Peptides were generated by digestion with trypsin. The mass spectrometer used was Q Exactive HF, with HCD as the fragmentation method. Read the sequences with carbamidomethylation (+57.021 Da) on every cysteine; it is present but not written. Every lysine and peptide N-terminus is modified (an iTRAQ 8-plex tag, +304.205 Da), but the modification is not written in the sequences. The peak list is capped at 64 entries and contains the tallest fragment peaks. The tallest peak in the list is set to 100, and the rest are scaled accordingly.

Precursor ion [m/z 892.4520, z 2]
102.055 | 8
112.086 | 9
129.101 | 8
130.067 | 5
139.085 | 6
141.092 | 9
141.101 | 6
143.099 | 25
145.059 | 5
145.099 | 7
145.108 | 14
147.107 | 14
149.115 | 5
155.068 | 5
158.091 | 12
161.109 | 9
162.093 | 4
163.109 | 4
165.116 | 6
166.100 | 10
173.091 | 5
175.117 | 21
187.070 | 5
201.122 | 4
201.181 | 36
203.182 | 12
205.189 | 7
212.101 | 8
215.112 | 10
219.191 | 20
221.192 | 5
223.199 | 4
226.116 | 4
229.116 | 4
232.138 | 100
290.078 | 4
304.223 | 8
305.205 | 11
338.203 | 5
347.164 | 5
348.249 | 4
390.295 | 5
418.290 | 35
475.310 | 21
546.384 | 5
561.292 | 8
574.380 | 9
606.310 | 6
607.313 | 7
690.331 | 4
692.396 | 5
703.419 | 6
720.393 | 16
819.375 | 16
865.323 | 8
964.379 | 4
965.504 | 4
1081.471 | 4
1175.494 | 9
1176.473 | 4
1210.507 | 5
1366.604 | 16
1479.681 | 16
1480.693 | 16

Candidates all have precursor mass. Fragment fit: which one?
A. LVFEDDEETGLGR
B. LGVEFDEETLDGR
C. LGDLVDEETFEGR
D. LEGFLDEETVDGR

B
Matching b and y ions: 4 for A, 13 for B, 7 for C and 5 for D.

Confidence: 0.99
Peaks accounted for:
102.055	Imm-E
112.086	Imm-R-NH3
158.091	y1-NH3+
175.117	y1+
201.122	int VE-CO
215.112	y2-NH3+
229.116	int VE
232.138	y2+
347.164	y3+
390.295	a1+
418.290	b1+
475.310	b2+
546.384	a3+
561.292	y5+
574.380	b3+
690.331	y6+
703.419	b4+
819.375	y7+
965.504	b6+
1081.471	y9+
1210.507	y10+
1366.604	y12+